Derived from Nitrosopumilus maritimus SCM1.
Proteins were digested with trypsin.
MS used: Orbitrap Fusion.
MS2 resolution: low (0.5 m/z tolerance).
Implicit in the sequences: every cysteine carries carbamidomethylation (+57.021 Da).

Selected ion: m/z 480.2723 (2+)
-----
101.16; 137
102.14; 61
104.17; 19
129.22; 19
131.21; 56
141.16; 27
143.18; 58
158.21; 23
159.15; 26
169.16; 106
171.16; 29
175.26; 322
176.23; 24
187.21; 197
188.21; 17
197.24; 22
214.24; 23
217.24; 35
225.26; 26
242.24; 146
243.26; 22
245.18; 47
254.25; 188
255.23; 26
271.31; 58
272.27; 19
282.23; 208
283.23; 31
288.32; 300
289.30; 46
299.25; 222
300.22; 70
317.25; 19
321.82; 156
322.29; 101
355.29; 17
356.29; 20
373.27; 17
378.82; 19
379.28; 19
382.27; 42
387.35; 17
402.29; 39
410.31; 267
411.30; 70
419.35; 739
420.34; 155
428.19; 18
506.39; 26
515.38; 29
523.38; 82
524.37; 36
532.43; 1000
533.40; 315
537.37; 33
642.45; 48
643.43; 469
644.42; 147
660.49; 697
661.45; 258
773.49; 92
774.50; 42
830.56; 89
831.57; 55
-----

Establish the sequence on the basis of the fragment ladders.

For precursor m/z 480.2723 and charge 2+: neutral mass 958.530 Da.

y ions in order from the C-terminus, measured from water plus a proton (19.018):
y1 175.26: +156.24 = R
y2 288.32: +113.06 = L/I
y3 419.35: +131.03 = M
y4 532.43: +113.08 = L/I
y5 660.49: +128.06 = K/Q
y6 773.49: +113.00 = L/I
y7 830.56: +57.07 = G
Subtract the last y ion from the whole peptide (MH+): 128.98 = E

Beginning at a proton (1.007), read the b ions from the N-terminus:
b? 187.21: +186.20 = a gap that may be W, or A + D, or E + G, or S + V (this step gives no order)
b? 300.22: +113.01 = L/I

Assigned peptide EGLQLMIR, theoretical mass 958.527 Da. These steps cannot tell L from I or K from Q.

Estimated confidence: 99%
Identified fragments:
m/z 532.43: y4
m/z 419.35: y3
m/z 660.49: y5
m/z 643.43: y5-NH3
m/z 175.26: y1
m/z 533.40: y4 M+1
m/z 288.32: y2
m/z 410.31: b4-H2O
m/z 661.45: y5 M+1
m/z 282.23: b3-H2O
m/z 187.21: b2
m/z 420.34: y3 M+1
m/z 644.42: y5-NH3 M+1
m/z 169.16: b2-H2O
m/z 773.49: y6
m/z 830.56: y7
m/z 523.38: b5-H2O
m/z 300.22: b3
m/z 271.31: y2-NH3
m/z 831.57: y7 M+1
m/z 642.45: y5-H2O
m/z 774.50: y6 M+1
m/z 402.29: y3-NH3
m/z 515.38: y4-NH3
m/z 159.15: a2
m/z 158.21: y1-NH3
m/z 104.17: imm. M